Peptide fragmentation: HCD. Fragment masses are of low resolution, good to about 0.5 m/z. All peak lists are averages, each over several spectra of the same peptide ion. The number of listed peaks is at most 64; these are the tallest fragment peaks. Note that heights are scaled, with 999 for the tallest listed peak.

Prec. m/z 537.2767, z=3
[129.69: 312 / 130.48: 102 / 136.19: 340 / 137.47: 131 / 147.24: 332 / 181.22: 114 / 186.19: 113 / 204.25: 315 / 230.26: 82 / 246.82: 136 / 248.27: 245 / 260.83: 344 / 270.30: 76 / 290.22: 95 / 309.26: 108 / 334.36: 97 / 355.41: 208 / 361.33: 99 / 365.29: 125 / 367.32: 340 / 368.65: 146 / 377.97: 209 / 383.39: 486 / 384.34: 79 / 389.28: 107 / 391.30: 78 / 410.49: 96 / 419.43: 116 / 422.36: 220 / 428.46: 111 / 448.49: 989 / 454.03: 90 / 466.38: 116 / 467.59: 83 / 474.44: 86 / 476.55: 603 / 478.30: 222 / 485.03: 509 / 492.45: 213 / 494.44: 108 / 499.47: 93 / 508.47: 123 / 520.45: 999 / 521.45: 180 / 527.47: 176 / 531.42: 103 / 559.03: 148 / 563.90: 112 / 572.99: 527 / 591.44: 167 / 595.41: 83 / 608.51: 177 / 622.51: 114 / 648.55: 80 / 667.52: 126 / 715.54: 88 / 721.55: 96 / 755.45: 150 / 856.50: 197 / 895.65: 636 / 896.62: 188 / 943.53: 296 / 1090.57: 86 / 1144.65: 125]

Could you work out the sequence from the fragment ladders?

The precursor sits at m/z 537.2767 with charge 3+, so the neutral mass is 1608.808 Da.

Stepping through the y ions from the C-terminus, beginning from water plus a proton (19.018):
y1 147.24: +128.22 = K/Q
y2 204.25: +57.01 = G
y3 367.32: +163.07 = Y
y4 466.38: +99.06 = V
y5 595.41: +129.03 = E
y 755.45: +160.04 = a gap (could be C + G, in either order)
y 856.50: +101.05 = T
y 943.53: +87.03 = S
y 1090.57: +147.04 = F
MH+ - last y ion: 519.25 = residues not identified by this step

From the N-terminus, the b series, with one proton (1.007) as its origin:
b2 270.30: +269.29 = a gap (could be L/I + R, in either order)
b3 383.39: +113.09 = L/I
b4 520.45: +137.06 = H
b5 667.52: +147.07 = F
b 1144.65: +477.13 = residues not identified by this step

Result: (269.29 Da)LHFST(160.04 Da)EVYG(K/Q), incomplete where a mass is shown. Mass does not tell L from I, so L stands for either.

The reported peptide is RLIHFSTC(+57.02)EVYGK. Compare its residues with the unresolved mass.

269.29 = RL (calculated 269.185)
160.04 = C(+57.02) (calculated 160.031)
The peptide's calculated mass is 1608.808 Da.

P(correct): 99%
Peak labels:
y1: 147.24
y2: 204.25
y3: 367.32
y4: 466.38
y5: 595.41
y6: 755.45
y7: 856.50
y8: 943.53
y9: 1090.57
b2: 270.30
b3: 383.39
b4: 520.45
b4^2: 260.83
b5: 667.52
b5^2: 334.36
b6^2: 377.97
b7^2: 428.46
b8^2: 508.47
b9: 1144.65
b9^2: 572.99
b10^2: 622.51
y2-18: 186.19
b3-18: 365.29
b7-18^2: 419.43
b8-18^2: 499.47
b9-18^2: 563.90
a3: 355.41
a4: 492.45
parent-18^3: 531.42
imm Y: 136.19
b3 iso1: 384.34
b4 iso1: 521.45